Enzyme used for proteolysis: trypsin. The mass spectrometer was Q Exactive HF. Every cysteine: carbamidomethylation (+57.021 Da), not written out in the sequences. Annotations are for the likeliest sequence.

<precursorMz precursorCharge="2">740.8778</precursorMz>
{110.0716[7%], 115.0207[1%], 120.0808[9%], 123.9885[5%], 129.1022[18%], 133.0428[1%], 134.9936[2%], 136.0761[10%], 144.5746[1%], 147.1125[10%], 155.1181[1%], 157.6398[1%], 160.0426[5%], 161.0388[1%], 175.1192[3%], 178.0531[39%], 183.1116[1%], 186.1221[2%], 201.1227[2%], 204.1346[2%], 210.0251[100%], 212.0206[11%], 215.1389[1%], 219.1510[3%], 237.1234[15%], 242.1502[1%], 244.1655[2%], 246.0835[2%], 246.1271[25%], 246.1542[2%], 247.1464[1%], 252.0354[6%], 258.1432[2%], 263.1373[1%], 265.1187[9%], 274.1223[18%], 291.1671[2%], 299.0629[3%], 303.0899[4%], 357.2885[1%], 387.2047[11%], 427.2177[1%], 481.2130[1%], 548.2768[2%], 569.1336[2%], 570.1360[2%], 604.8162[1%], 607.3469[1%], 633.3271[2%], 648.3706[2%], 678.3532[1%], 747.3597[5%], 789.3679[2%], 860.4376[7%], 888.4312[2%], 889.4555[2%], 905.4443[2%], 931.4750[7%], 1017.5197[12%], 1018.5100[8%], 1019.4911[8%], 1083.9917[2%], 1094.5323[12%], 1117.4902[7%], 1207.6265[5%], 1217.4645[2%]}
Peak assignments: y1-H2O = 129.1022; a1 = 133.0428; Imm-Y = 136.0761; y1 = 147.1125; a2 = 246.1271; y2-H2O = 258.1432; b2 = 274.1223; b3 = 387.2047; y6 = 633.3271; y7 = 747.3597; y8 = 860.4376; b8-NH3 = 888.4312; b8 = 905.4443; y9 = 931.4750; y10 = 1094.5323; y11 = 1207.6265
Peptide matches:
#1 CLLYAINGGKDEK (high, 99%)
Modifications: only the fixed ones
Chemical formula: C64H105N17O21S
Calculated monoisotopic mass: 1479.7392 Da
Precursor mass error: +1.3 ppm
Intensity explained: 31%
Backbone bonds with an ion: 8 of 12